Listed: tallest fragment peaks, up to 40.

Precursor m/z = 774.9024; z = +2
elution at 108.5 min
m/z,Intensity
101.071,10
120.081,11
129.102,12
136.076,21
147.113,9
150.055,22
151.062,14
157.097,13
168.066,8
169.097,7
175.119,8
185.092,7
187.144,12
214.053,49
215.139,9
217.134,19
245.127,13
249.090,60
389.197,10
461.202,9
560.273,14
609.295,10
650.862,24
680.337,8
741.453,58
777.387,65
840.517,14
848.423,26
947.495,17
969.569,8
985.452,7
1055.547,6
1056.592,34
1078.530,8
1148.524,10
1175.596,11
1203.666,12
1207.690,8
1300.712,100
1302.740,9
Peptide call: TM(ox)PFSEVPLGDIVK
Estimated confidence: high
Alternatives: none close
Formula: C70H113N15O22S
Calculated mass: 1547.7905 Da
Explained intensity: 52%
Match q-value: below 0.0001
Measured neutral mass: 1547.790 Da
Residues the ladder does not order: T1-M2, P8-V13
Interpreted peaks: [(120.08, "F immonium"), (129.10, "y1-18"), (147.11, "y1"), (185.09, "b2-64"), (217.13, "int(PF-28)"), (245.13, "int(PF)"), (249.09, "b2"), (461.20, "int(PFSE)"), (560.27, "int(PFSEV)"), (650.86, "y12(2+)"), (741.45, "y7"), (840.52, "y8"), (969.57, "y9"), (1056.59, "y10"), (1203.67, "y11"), (1300.71, "y12")]
Probable second peptide in the scan: EKWDLPTDYPMVAPAYAEAR [z=3] - y1 175.12, y5 609.30, y6 680.34, y7 777.39, y8 848.42, y9 947.50, y10 1078.53, b9 1148.52

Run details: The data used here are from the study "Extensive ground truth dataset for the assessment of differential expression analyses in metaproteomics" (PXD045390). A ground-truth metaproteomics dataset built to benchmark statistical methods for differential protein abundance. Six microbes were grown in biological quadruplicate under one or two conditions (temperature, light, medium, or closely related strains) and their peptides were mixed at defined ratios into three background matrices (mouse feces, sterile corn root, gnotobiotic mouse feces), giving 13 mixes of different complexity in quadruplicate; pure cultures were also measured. Protein cleavage by trypsin. The peptide ions were fragmented by HCD; the mass spectrometer was Orbitrap Exploris 480.